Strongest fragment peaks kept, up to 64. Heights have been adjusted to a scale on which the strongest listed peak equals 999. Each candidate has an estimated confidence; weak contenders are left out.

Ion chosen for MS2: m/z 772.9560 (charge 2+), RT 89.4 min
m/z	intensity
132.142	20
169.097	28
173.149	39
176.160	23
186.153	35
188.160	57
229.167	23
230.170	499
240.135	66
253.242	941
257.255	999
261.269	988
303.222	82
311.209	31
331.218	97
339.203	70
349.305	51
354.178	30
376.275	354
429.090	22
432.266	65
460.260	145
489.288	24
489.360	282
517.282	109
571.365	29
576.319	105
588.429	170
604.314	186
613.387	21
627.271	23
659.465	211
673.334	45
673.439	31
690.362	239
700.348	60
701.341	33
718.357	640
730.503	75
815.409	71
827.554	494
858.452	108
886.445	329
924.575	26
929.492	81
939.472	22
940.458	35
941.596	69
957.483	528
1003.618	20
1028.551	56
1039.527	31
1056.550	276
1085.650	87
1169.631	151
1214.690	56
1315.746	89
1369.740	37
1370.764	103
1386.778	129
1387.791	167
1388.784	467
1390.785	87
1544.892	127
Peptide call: [TMT6plex]-TEGSNPAAVIK[TMT6plex] (confidence 0.99)
Mods: a TMT 6/10/11-plex tag on the N-terminus and a TMT 6/10/11-plex tag on K11
Chemical formula: C62[13C]8H119N15[15N]2O21
Precursor error: -0.1 ppm
Bonds covered: 10 of 10
Protein: CD80-like immunoglobulin C2-set domain-containing protein (MGAL_10B046992, A0A8B6GVE1)
Taxon: Mytilus galloprovincialis
Measured neutral mass: 1543.897 Da
Fragment annotation:
mz,ion
376.275,y1
489.360,y2
588.429,y3
659.465,y4
730.503,y5
827.554,y6
941.596,y7
1085.650,y9
1214.690,y10
331.218,b1
460.260,b2
517.282,b3
604.314,b4
718.357,b5
815.409,b6
886.445,b7
957.483,b8
1056.550,b9
1169.631,b10
924.575,y7-NH3
700.348,b5-H2O
939.472,b8-H2O
940.458,b8-NH3
1039.527,b9-NH3
303.222,a1
432.266,a2
489.288,a3
576.319,a4
690.362,a5
858.452,a7
929.492,a8
1028.551,a9
169.097,internal PA
240.135,internal PAA
339.203,internal PAAV
354.178,internal NPAA
230.170,cleaved tag

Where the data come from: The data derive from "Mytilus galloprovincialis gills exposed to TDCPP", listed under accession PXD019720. Sample: Mytilus galloprovincialis. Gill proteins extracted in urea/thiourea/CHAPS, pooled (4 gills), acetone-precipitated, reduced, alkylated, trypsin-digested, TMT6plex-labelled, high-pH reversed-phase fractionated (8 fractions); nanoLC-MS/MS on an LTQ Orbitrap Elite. Experimental condition: run type: fraction series; material: gills; mixed conditions: control, solvent control (acetone) and TDCPP 10 µg/L at 7 and 28 days; extract: high pH reversed-phase peptide fraction; fraction: fraction 4. Digestion: trypsin. Acquisition instrument: LTQ Orbitrap Elite.